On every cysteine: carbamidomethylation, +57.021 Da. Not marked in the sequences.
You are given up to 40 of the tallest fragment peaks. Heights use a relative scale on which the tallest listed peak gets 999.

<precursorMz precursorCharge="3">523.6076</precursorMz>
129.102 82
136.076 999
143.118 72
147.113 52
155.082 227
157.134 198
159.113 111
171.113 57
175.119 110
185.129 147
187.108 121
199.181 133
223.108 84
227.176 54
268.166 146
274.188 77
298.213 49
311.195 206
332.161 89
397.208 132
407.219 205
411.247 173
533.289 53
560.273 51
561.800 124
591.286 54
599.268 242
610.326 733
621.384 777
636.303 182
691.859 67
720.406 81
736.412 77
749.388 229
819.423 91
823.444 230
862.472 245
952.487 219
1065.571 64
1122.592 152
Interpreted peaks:
imm. Y 136.076
int GL-CO 143.118
int PG 155.082
a2 159.113
int GL 171.113
y1 175.119
b2 187.108
int PGL 268.166
y2 274.188
y5++ 311.195
b3-H2O 332.161
int PGLE 397.208
y11+++ 407.219
y3 411.247
y9++ 533.289
y10++ 561.800
int PGLESD 599.268
y11++ 610.326
y5 621.384
y12++ 691.859
y6 736.412
y7 823.444
y8 952.487
y9 1065.571
y10 1122.592
Rank 1: VSYPGLESDPLHVR (confidence 99%)
Modifications: none
Matched intensity: 76%
Cleavages seen: 11 of 13
Protein's organism: Sulfurospirillum multivorans
Precursor neutral mass: 1567.801 Da
Order not shown by the fragments: V1-S2, P10-L11

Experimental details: Species listed for the study: Sulfurospirillum multivorans and Sulfurospirillum cavolei NBRC 109482. Cells lysed by bead mill; crude extract run briefly into SDS gel, band excised, reduced, alkylated, trypsin digested, ZipTip desalted; nano-LC C18 90 min gradient, Orbitrap Fusion DDA with HCD. Experimental condition: material: cells; extract: crude extract, short SDS gel cleanup. Cleaved with trypsin. The spectra come from Orbitrap Fusion, and fragmentation was by HCD.